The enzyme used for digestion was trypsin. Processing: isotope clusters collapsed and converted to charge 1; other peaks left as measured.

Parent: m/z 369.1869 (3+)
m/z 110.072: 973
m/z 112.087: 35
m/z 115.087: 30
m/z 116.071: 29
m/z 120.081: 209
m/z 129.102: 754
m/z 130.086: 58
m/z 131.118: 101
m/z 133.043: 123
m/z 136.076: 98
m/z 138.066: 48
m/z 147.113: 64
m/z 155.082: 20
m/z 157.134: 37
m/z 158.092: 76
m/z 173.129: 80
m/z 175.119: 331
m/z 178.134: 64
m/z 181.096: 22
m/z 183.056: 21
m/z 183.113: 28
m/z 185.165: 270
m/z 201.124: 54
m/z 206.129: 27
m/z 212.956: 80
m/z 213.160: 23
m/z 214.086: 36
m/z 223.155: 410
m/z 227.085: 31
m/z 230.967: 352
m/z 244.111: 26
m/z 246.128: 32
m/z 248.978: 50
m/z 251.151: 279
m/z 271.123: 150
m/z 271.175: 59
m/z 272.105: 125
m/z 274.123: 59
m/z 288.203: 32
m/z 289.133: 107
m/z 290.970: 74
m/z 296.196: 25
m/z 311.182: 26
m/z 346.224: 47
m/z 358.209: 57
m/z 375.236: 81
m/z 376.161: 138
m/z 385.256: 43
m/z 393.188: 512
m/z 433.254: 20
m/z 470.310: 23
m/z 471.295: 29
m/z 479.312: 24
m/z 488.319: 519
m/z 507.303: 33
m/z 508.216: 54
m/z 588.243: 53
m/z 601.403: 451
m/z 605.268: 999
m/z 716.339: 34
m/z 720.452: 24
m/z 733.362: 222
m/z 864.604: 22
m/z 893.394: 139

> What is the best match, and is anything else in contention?
VIC[Carbamidomethyl]KPDW[Dioxidation]R, fairly high, 90%

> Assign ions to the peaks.
112.09 immonium R-NH3 | 133.04 immonium C(cam) | 158.09 y1-NH3 | 175.12 y1 | 185.17 a2 | 213.16 b2 | 376.16 y2-NH3 | 393.19 y2 | 508.22 y3 | 588.24 y4-NH3 | 605.27 y4 | 716.34 y5-NH3 | 733.36 y5 | 893.39 y6